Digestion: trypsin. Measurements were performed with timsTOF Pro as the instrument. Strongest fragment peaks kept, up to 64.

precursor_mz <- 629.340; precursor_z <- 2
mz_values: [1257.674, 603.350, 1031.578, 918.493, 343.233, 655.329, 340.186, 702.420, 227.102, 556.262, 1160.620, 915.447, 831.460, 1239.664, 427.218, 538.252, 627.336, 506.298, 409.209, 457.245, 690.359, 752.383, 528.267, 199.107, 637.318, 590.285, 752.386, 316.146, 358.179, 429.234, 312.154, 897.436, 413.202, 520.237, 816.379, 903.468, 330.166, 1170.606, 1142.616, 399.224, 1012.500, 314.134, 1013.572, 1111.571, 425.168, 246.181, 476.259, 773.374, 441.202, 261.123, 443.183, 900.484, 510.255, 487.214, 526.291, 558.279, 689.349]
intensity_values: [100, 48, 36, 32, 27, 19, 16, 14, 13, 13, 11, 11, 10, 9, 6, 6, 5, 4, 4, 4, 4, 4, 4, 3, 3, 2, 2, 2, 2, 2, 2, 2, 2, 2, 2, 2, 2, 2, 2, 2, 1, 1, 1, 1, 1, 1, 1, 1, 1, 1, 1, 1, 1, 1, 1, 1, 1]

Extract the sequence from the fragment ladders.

Precursor record: m/z 629.340 | charge 2+ | neutral mass 1256.665 Da.

The y ions, taken from the C-terminus, build up from water plus a proton (19.018):
y2 246.181: +227.163 = tentatively K + V, order unknown
y3 343.233: +97.052 = P
y4 506.298: +163.065 = Y
y5 603.350: +97.052 = P
y6 702.420: +99.070 = V
y7 831.460: +129.040 = E
y8 918.493: +87.033 = S
y9 1031.578: +113.085 = L/I
y10 1160.620: +129.042 = E
From: last y ion; to: whole peptide (MH+); difference: 97.05 = P

b fragments, read from the N-terminus, starting with one proton (1.007):
b2 227.102: +226.095 = tentatively E + P, order unknown
b3 340.186: +113.084 = L/I
b4 427.218: +87.032 = S
b5 556.262: +129.044 = E
b6 655.329: +99.067 = V
b7 752.383: +97.054 = P
b8 915.447: +163.064 = Y
b9 1012.500: +97.053 = P
b10 1111.571: +99.071 = V
Interval from the last b ion to the full peptide (MH+ less H2O): 128.09 = K

The peptide that matches is PELSEVPYPVK, with a calculated mass of 1256.665 Da. The mass differences alone cannot distinguish L from I.

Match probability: 0.99
Annotated peaks:
p: 1257.67
y(5): 603.35
y(9): 1031.58
y(8): 918.49
y(3): 343.23
b(6): 655.33
b(3): 340.19
y(6): 702.42
b(2): 227.10
b(5): 556.26
y(10): 1160.62
b(8): 915.45
y(7): 831.46
b(4): 427.22
b(5)-H2O: 538.25
a(6): 627.34
y(4): 506.30
b(4)-H2O: 409.21
internal VPYP: 457.25
b(7): 752.38
a(5): 528.27
a(2): 199.11
b(6)-H2O: 637.32
internal PYP: 358.18
internal LSEV: 429.23
internal ELS-H2O: 312.15
b(8)-H2O: 897.44
internal SEVP: 413.20
internal ELS: 330.17
y(10)-H2O: 1142.62
a(4): 399.22
b(9): 1012.50
y(9)-H2O: 1013.57
b(10): 1111.57
y(2): 246.18
internal PY: 261.12
y(8)-H2O: 900.48